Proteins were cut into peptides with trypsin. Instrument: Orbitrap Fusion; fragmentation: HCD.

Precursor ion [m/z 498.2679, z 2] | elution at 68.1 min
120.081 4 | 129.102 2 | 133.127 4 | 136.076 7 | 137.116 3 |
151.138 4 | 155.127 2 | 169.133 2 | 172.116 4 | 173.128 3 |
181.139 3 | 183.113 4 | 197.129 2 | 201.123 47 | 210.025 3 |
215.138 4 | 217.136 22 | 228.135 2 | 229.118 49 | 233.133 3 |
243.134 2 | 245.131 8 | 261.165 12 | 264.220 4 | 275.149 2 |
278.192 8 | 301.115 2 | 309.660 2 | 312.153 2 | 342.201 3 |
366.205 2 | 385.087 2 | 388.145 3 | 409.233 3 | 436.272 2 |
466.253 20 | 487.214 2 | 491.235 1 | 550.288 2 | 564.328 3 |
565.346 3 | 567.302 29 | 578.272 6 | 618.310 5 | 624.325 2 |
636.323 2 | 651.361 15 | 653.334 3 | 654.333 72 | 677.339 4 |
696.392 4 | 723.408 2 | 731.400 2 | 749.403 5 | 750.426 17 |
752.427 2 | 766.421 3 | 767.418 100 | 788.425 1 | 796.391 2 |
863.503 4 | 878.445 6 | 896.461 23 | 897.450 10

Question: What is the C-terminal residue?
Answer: Arginine [R].

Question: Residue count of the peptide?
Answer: 9 residues in total.

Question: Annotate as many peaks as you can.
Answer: y1 at 181.14, a2 at 201.12, int EL-CO at 215.14, b2 at 229.12, int EL at 243.13, y2-NH3 at 261.17, y5-H2O++ at 275.15, y2 at 278.19, b3 at 342.20, y3 at 409.23, y4 at 466.25, y5 at 567.30, y6-H2O at 636.32, y6 at 654.33, y7-H2O at 749.40, y7 at 767.42, y8-H2O at 878.45, y8 at 896.46

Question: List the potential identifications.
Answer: VELSTGMPR(+6) [almost certain]

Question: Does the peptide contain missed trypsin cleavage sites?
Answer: There are none.

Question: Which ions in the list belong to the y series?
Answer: y1, y2, y3, y4, y5, y6, y7 and y8.

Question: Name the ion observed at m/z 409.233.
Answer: At m/z 409.233 the ion is y3, which denotes the last 3 residues (MPR), charge 1+.